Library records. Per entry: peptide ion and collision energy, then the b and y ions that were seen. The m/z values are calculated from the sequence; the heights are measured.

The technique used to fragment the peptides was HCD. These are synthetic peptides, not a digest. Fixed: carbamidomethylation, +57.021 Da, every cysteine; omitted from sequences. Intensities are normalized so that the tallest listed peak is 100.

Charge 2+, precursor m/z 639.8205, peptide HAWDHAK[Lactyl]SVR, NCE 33
175.119 / 12 <y1>
209.103 / 90 <b2>
274.187 / 1 <y2>
361.219 / 6 <y3>
385.219 / 7 <y6^2>
395.183 / 9 <b3>
442.733 / 4 <y7^2>
459.714 / 1 <b7^2>
510.210 / 14 <b4>
535.773 / 9 <y8^2>
561.336 / 8 <y4>
571.291 / 25 <y9^2>
632.373 / 17 <y5>
647.268 / 3 <b5>
718.306 / 2 <b6>
769.432 / 58 <y6>
884.458 / 38 <y7>
918.422 / 3 <b7>
1005.454 / 2 <b8>
1070.538 / 100 <y8>
1141.575 / 42 <y9>

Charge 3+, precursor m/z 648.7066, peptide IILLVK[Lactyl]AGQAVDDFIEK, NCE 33
147.113 / 9 <y1>
227.175 / 100 <b2>
276.155 / 19 <y2>
340.259 / 49 <b3>
376.768 / 7 <b6^2>
389.239 / 15 <y3>
412.286 / 2 <b7^2>
433.219 / 2 <y7^2>
453.344 / 19 <b4>
536.308 / 21 <y4>
552.412 / 13 <b5>
651.335 / 23 <y5>
696.854 / 4 <y12^2>
752.528 / 7 <b6>
766.362 / 66 <y6>
823.565 / 4 <b7>
865.430 / 51 <y7>
880.587 / 2 <b8>
936.467 / 53 <y8>
1008.645 / 2 <b9>
1064.526 / 6 <y9>
1079.682 / 3 <b10>
1121.547 / 35 <y10>
1192.584 / 35 <y11>
1392.701 / 11 <y12>
1491.769 / 3 <y13>

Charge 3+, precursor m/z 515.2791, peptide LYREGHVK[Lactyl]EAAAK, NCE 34
147.113 / 70 <y1>
218.150 / 24 <y2>
289.187 / 10 <y3>
360.224 / 15 <y4>
378.693 / 55 <b6^2>
394.729 / 9 <y7^2>
428.227 / 8 <b7^2>
433.256 / 9 <b3>
463.259 / 5 <y8^2>
489.267 / 19 <y5>
491.769 / 7 <y9^2>
528.285 / 67 <b8^2>
562.298 / 7 <b4>
592.807 / 99 <b9^2>
619.320 / 19 <b5>
628.325 / 100 <b10^2>
663.844 / 38 <b11^2>
689.383 / 44 <y6>
699.362 / 9 <b12^2>
756.379 / 64 <b6>
788.451 / 23 <y7>
855.447 / 38 <b7>

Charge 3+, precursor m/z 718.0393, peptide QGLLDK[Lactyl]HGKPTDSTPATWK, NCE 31
147.113 / 100 <y1>
186.087 / 43 <b2>
299.171 / 41 <b3>
301.668 / 6 <y5^2>
333.192 / 25 <y2>
352.192 / 4 <y6^2>
412.255 / 4 <b4>
434.240 / 6 <y3>
505.277 / 2 <y4>
527.282 / 10 <b5>
552.272 / 44 <y10^2>
602.330 / 46 <y5>
616.320 / 2 <y11^2>
624.341 / 10 <b11^2>
644.830 / 24 <y12^2>
703.377 / 11 <y6>
713.360 / 38 <y13^2>
790.409 / 13 <y7>
813.418 / 24 <y14^2>
870.931 / 24 <y15^2>
905.436 / 25 <y8>
921.479 / 20 <b8>
927.473 / 39 <y16^2>
984.015 / 11 <y17^2>
1003.503 / 32 <b18^2>
1006.484 / 39 <y9>
1012.526 / 6 <y18^2>
1049.574 / 2 <b9>
1103.537 / 72 <y10>
1231.632 / 8 <y11>
1247.674 / 1 <b11>
1288.653 / 17 <y12>

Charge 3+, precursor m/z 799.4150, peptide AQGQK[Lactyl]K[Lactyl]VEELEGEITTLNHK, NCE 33
147.113 / 18 <y1>
200.103 / 55 <b2>
257.124 / 11 <b3>
284.172 / 24 <y2>
357.201 / 7 <y6^2>
385.183 / 10 <b4>
393.211 / 8 <b6^2>
398.215 / 45 <y3>
413.743 / 6 <y7^2>
442.745 / 11 <b7^2>
506.775 / 8 <y9^2>
507.267 / 13 <b8^2>
511.299 / 28 <y4>
585.299 / 29 <b5>
612.346 / 54 <y5>
628.330 / 9 <b10^2>
692.359 / 8 <y12^2>
713.394 / 95 <y6>
785.415 / 34 <b6>
826.478 / 46 <y7>
884.484 / 33 <b7>
892.949 / 7 <b15^2>
943.473 / 8 <b16^2>
955.521 / 26 <y8>
1012.542 / 100 <y9>
1013.526 / 64 <b8>
1099.071 / 10 <y18^2>
1125.566 / 10 <b19^2>
1141.585 / 65 <y10>
1142.569 / 70 <b9>
1254.669 / 22 <y11>
1255.653 / 21 <b10>
1383.711 / 18 <y12>
1384.695 / 9 <b11>
1512.754 / 20 <y13>
1611.822 / 15 <y14>

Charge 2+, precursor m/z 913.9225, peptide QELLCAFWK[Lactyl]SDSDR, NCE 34
175.119 / 100 <y1>
258.108 / 69 <b2>
290.146 / 7 <y2>
371.193 / 66 <b3>
377.178 / 51 <y3>
483.220 / 7 <y7^2>
484.277 / 10 <b4>
492.205 / 12 <y4>
579.237 / 49 <y5>
725.837 / 4 <b11^2>
779.353 / 47 <y6>
965.432 / 76 <y7>
1112.501 / 61 <y8>
1183.538 / 78 <y9>

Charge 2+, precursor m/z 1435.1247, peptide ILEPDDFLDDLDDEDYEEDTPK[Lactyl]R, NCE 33
175.119 / 53 <y1>
227.175 / 32 <b2>
472.288 / 62 <y3>
573.336 / 100 <y4>
688.362 / 21 <y5>
817.405 / 24 <y6>
946.448 / 19 <y7>
1109.511 / 62 <y8>
1224.538 / 37 <y9>
1353.580 / 37 <y10>
1468.607 / 29 <y11>
1583.634 / 35 <y12>
1696.718 / 17 <y13>
1811.745 / 14 <y14>
1926.772 / 19 <y15>

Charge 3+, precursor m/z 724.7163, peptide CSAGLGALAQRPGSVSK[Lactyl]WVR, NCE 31
175.119 / 26 <y1>
274.187 / 2 <y2>
374.211 / 1 <y5^2>
376.129 / 14 <b4>
460.267 / 1 <y3>
546.234 / 5 <b6>
591.806 / 2 <b12^2>
622.349 / 1 <y10^2>
686.378 / 10 <y11^2>
713.367 / 3 <b15^2>
721.897 / 22 <y12^2>
747.415 / 1 <y5>
756.883 / 3 <b16^2>
778.439 / 37 <y13^2>
813.957 / 24 <y14^2>
842.468 / 100 <y15^2>
846.483 / 1 <y6>
856.941 / 1 <b17^2>
899.010 / 19 <y16^2>
927.521 / 68 <y17^2>
933.515 / 21 <y7>
963.039 / 54 <y18^2>
990.537 / 1 <y8>
1006.555 / 18 <y19^2>
1087.589 / 5 <y9>
1182.605 / 1 <b12>

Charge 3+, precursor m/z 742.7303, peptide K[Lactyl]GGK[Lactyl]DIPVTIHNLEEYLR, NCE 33
175.119 / 15 <y1>
258.145 / 5 <b2>
315.166 / 7 <b3>
451.266 / 5 <y3>
470.261 / 3 <b8^2>
515.282 / 6 <b4>
580.309 / 12 <y4>
693.872 / 5 <y11^2>
702.878 / 8 <b12^2>
743.393 / 100 <b6>
856.454 / 5 <y14^2>
888.462 / 3 <b15^2>

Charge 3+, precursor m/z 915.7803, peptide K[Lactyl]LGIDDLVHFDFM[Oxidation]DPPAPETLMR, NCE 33
175.119 / 14 <y1>
314.207 / 17 <b2>
371.229 / 17 <b3>
373.697 / 5 <y6^2>
419.243 / 1 <y3>
457.742 / 2 <y8^2>
484.313 / 2 <b4>
506.268 / 19 <y9^2>
520.291 / 5 <y4>
599.340 / 1 <b5>
649.334 / 1 <y5>
663.340 / 1 <b11^2>
714.367 / 2 <b6>
746.387 / 22 <y6>
817.424 / 5 <y7>
910.411 / 4 <y15^2>
914.476 / 22 <y8>
1011.529 / 100 <y9>
1063.578 / 2 <b9>
1126.556 / 2 <y10>
1131.514 / 2 <y19^2>
1210.647 / 2 <b10>
1216.567 / 4 <y21^2>
1273.592 / 3 <y11>
1325.674 / 2 <b11>
1420.660 / 2 <y12>
1535.687 / 4 <y13>
1619.777 / 3 <b13>
1682.755 / 2 <y14>
1734.804 / 1 <b14>
1819.814 / 1 <y15>

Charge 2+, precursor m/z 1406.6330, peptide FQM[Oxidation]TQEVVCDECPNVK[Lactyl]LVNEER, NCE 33
175.119 / 55 <y1>
276.134 / 54 <b2>
304.162 / 29 <y2>
423.170 / 45 <b3>
433.204 / 27 <y3>
524.217 / 21 <b4>
547.247 / 96 <y4>
646.315 / 72 <y5>
759.400 / 88 <y6>
781.319 / 26 <b6>
959.516 / 100 <y7>
1269.680 / 98 <y10>